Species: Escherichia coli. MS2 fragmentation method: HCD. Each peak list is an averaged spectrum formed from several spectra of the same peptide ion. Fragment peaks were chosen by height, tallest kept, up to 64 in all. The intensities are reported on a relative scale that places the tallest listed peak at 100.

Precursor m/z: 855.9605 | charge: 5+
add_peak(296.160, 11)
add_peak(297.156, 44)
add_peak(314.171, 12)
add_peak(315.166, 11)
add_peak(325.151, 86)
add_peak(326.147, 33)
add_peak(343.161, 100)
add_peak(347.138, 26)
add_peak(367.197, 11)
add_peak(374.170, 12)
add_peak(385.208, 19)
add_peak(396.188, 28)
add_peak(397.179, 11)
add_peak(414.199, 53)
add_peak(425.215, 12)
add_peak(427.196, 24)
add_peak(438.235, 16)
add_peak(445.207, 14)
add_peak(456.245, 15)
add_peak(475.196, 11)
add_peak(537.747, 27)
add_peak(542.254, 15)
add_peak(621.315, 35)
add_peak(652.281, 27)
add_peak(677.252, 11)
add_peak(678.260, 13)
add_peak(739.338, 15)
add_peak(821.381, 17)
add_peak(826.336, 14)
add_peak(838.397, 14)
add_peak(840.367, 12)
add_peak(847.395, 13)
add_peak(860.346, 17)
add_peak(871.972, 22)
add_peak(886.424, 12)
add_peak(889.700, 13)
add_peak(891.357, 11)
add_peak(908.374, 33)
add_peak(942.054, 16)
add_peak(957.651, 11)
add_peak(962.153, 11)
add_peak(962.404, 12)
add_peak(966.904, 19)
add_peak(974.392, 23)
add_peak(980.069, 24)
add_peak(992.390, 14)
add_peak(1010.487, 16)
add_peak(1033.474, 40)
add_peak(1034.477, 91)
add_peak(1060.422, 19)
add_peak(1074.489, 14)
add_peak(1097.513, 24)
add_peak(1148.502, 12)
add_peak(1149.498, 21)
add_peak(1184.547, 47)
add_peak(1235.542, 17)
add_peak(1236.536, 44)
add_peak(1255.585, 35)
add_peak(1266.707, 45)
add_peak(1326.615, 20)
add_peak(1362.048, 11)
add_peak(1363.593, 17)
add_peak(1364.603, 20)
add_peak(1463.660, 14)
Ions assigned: 542.254: y4, 886.424: y7, 1074.489: y9, 537.747: y9(2+), 397.179: y10(3+), 652.281: y11(2+), 1060.422: y19(2+), 860.346: y24(3+), 1362.048: y26(2+), 908.374: y26(3+), 942.054: y27(3+), 980.069: y28(3+), 343.161: b3, 414.199: b4, 739.338: b7, 838.397: b8, 325.151: b3-H2O, 396.188: b4-H2O, 821.381: b8-NH3, 315.166: a3, 326.147: internal PNN, 347.138: internal GGTM, 425.215: internal PNNV
Peptide candidates:
- ENVAPNNVDNN[Deamidated]GVNTGSGGTMLHSDGSSMN[Deamidated]NDGMTKDEEHK, probability 50%
- ENVAPNNVDNN[Deamidated]GVNTGSGGTMLHSDGSSMNN[Deamidated]DGMTKDEEHK, probability 10%
- ENVAPNNVDN[Deamidated]NGVNTGSGGTMLHSDGSSMN[Deamidated]NDGMTKDEEHK, probability 10%
- ENVAPNNVDNNGVN[Deamidated]TGSGGTMLHSDGSSMN[Deamidated]NDGMTKDEEHK, probability 10%